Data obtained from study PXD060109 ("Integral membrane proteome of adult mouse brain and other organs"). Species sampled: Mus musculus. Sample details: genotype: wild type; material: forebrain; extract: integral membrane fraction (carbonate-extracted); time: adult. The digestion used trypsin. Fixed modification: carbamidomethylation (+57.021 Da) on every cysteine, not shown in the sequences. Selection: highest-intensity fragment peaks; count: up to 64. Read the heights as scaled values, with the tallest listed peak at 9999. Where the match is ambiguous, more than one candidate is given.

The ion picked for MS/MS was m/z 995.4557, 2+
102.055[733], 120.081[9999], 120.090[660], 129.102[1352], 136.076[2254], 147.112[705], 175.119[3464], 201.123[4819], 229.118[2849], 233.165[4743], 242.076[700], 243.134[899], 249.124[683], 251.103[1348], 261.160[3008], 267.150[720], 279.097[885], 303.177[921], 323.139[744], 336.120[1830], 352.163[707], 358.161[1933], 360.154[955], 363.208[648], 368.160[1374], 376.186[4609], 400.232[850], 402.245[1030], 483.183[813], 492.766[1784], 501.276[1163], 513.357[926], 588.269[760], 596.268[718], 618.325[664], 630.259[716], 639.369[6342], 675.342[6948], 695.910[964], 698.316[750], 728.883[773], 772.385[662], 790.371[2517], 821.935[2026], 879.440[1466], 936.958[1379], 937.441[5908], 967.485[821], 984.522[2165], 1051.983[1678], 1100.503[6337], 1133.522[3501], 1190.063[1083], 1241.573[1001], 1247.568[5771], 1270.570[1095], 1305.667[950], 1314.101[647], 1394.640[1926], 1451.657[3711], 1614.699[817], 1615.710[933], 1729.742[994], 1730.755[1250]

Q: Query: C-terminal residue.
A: Residue: arginine (R).

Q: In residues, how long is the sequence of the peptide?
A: Length: 16 residues.

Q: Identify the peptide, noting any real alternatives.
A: FLDYGFFYFDGSEVQR - confident

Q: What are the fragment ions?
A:
  120.081 F immonium
  675.342 y6
  1100.503 y9
  937.441 y8
  1247.568 y10
  201.123 LD-CO internal
  233.165 a2
  376.186 b3
  1451.657 y12
  175.119 y1
  261.160 b2
  229.118 LD internal
  790.371 y7
  136.076 Y immonium
  1394.640 y11
  336.120 DYG internal
  368.160 YGF internal
  251.103 DY-CO internal
  1730.755 y14 iso1
  402.245 y3
  1729.742 y14
  303.177 y2
  279.097 DY internal
  102.055 E immonium
  596.268 b5
  352.163 GFF internal
  618.325 y5

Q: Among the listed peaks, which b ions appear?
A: b2, b3 and b5.